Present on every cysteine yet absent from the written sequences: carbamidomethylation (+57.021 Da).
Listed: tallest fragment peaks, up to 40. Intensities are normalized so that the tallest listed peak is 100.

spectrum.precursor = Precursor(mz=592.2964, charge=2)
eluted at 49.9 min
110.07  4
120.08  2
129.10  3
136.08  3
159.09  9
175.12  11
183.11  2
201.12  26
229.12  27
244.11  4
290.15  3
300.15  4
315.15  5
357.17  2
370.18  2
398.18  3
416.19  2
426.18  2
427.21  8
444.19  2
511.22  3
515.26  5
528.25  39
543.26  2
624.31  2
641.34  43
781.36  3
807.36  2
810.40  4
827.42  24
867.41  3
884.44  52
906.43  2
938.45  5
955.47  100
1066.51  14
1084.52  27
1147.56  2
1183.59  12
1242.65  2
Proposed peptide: VEAGWITHDR (confidence 0.99)
Modified residues: none
Formula: C52H78N16O16
Calculated mass: 1182.5782 Da
Precursor error: +0.1 ppm
Backbone bonds with an ion: 9 of 9
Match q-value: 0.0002
Measured neutral mass: 1182.578 Da
Cleavage: one end was not made by the enzyme
Fragment annotation:
y1: 175.12
y2: 290.15
y3: 427.21
y4: 528.25
y5: 641.34
y6: 827.42
y7: 884.44
y8: 955.47
y9: 1084.52
b2: 229.12
b3: 300.15
b4: 357.17
b5: 543.26
y4-NH3: 511.22
y5-NH3: 624.31
y6-NH3: 810.40
y7-NH3: 867.41
y8-NH3: 938.45
y9-H2O: 1066.51
a2: 201.12
a5: 515.26
prec: 1183.59
int GW: 244.11
int AGW: 315.15
int EAGW: 444.19
imm H: 110.07
imm W: 159.09

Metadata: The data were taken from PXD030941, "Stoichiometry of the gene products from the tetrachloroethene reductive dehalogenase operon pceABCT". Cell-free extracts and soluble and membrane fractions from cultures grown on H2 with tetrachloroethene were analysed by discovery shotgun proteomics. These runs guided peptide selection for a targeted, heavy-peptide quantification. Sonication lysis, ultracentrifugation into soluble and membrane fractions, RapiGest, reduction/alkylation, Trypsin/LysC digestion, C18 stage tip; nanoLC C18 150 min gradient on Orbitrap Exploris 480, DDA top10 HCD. Cleavage enzyme: trypsin. Acquired on Orbitrap Exploris 480.